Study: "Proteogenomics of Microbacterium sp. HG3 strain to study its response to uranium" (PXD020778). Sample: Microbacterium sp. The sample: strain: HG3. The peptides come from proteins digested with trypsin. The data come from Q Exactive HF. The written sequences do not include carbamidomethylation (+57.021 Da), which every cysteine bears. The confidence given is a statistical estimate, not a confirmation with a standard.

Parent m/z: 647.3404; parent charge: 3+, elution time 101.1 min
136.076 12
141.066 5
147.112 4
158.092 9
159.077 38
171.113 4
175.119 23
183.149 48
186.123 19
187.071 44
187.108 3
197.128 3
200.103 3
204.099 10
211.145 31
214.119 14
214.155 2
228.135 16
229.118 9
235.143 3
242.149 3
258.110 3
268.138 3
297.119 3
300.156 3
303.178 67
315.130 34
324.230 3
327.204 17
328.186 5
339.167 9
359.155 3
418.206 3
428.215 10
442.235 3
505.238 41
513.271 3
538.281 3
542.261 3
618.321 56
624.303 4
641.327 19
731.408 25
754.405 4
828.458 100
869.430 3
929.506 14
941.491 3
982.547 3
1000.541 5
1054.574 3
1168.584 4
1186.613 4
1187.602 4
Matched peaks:
175.119 y1
303.178 y3
418.206 y4
505.238 y5
618.321 y6
731.408 y7
828.458 y8
929.506 y9
1000.541 y10
1186.613 y12
187.071 b2
315.130 b3
428.215 b4
542.261 b5
641.327 b6
754.405 b7
869.430 b8
158.092 y1-NH3
1168.584 y12-H2O
297.119 b3-H2O
624.303 b6-NH3
159.077 a2
183.149 int(PL-CO)
186.123 int(NV-CO)
200.103 int(AQ)
211.145 int(PL)
214.119 int(NV)
214.155 int(QL-CO)
228.135 int(LN)
229.118 int(LD)
242.149 int(QL)
258.110 int(DAA)
300.156 int(LDA)
324.230 int(PLL)
327.204 int(LNV)
328.186 int(VLD)
359.155 int(DAAT)
Leading candidate: DAQLNVLDAATPLLSDGAR
Confidence: 99%
Runners-up: none in contention
Modified residues: none; Intensity explained: 90%; Backbone bonds with an ion: 16 of 18; Precursor neutral mass: 1938.999 Da; Residues whose order the peaks leave open: D1-A2, G17-A18